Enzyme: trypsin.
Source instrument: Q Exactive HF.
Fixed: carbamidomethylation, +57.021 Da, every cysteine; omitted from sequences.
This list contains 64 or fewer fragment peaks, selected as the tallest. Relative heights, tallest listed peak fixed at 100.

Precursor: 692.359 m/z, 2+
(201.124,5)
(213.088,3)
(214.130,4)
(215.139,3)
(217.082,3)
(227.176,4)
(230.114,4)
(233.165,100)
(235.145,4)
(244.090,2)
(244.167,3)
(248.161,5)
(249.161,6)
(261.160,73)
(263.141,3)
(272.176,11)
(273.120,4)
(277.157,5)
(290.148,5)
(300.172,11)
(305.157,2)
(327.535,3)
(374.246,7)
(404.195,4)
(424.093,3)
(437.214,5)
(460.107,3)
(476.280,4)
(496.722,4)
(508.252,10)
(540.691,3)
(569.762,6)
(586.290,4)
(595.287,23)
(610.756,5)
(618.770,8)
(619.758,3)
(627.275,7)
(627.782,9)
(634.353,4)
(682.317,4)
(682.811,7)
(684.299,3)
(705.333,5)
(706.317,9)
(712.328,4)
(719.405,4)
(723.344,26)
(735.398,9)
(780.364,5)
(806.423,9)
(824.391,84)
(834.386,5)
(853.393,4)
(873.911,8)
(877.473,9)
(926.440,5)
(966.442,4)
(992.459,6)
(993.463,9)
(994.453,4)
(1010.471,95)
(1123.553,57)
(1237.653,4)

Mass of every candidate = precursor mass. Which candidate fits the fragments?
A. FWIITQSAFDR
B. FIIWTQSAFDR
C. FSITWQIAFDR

Result: B, FIIWTQSAFDR. b and y ion matches: 6 for A, 10 for B and 3 for C.

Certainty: very high
Ions assigned:
227.176: int II
230.114: int TQ
233.165: a2
261.160: b2
272.176: int IW-CO
273.120: y2-NH3
290.148: y2
300.172: int IW
374.246: b3
437.214: y3
508.252: y4
595.287: y5
705.333: y6-H2O
706.317: y6-NH3
723.344: y6
824.391: y7
992.459: y8-H2O
1010.471: y8
1123.553: y9